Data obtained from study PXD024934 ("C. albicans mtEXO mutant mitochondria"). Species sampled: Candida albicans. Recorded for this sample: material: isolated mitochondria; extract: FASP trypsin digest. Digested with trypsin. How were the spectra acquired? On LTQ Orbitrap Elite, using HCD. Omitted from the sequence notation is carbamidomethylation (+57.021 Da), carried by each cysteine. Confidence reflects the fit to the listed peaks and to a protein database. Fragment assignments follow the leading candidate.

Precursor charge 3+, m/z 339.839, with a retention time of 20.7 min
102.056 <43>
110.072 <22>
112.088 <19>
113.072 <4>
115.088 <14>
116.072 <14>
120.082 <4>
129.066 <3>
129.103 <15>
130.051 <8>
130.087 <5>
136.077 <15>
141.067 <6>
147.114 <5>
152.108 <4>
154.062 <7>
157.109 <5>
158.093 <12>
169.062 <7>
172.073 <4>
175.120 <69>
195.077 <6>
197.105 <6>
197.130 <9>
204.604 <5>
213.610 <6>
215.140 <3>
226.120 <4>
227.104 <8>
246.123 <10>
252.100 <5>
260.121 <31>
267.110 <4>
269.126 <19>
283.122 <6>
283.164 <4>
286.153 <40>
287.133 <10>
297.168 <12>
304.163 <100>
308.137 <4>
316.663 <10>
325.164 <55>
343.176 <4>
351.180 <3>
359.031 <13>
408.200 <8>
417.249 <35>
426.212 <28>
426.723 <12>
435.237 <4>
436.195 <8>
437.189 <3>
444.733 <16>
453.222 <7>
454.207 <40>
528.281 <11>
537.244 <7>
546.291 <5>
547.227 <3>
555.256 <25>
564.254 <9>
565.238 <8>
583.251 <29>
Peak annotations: y1 (175.120); y2 (304.163); y3 (417.249); y4 (546.291); y7++ (444.733); b3 (343.176); y1-H2O (157.109); y1-NH3 (158.093); y2-H2O (286.153); y4-H2O (528.281); b2-H2O (169.062); b3-H2O (325.164); b4-H2O (454.207); b5-H2O (583.251); a1 (102.056); imm(R-NH3) (112.088)
Best candidate: EGREELER
Certainty: confident, 99%
PTMs: none; Cleavages seen: 6 of 7; From protein: Cytochrome b-c1 complex subunit 8, mitochondrial (QCR8, A0A1D8PHA2); Residues: 85-92; Neutral mass: 1016.495 Da